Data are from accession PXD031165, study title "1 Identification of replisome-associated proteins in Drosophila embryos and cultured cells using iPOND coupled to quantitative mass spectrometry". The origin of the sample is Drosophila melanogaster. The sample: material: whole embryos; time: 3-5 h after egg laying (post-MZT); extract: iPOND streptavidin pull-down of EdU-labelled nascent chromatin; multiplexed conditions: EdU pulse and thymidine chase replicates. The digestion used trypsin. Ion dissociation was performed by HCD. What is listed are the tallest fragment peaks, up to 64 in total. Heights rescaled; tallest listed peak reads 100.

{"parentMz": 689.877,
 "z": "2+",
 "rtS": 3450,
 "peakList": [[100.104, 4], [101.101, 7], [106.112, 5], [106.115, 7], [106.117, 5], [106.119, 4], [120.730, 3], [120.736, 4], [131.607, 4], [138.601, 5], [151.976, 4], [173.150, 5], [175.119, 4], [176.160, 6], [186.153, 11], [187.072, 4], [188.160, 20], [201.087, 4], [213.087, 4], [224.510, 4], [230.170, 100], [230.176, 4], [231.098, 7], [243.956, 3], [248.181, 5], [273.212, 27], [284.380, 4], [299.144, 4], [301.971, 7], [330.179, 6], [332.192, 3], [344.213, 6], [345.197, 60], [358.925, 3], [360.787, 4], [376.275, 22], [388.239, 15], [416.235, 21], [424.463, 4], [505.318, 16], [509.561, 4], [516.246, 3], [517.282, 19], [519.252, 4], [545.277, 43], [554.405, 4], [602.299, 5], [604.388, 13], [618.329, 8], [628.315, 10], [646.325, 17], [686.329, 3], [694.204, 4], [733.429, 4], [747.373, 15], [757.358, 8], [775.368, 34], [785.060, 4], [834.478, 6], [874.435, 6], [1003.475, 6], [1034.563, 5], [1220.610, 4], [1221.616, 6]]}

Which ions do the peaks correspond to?
376.275: y1, 505.318: y2, 604.388: y3, 733.429: y4, 834.478: y5, 1034.563: y7, 345.197: b1, 416.235: b2, 545.277: b3, 646.325: b4, 775.368: b5, 874.435: b6, 1003.475: b7, 628.315: b4-H2O, 757.358: b5-H2O, 388.239: a2, 517.282: a3, 618.329: a4, 747.373: a5, 201.087: internal-AE, 213.087: internal-ET-H2O, 231.098: internal-ET, 230.170: whole tag

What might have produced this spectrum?
[TMT6plex]-DAETEVEK[TMT6plex]
Conf.: very high, 99%
Also possible: n/a

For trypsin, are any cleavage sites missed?
No missed cleavages.

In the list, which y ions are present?
y1, y2, y3, y4, y5 and y7.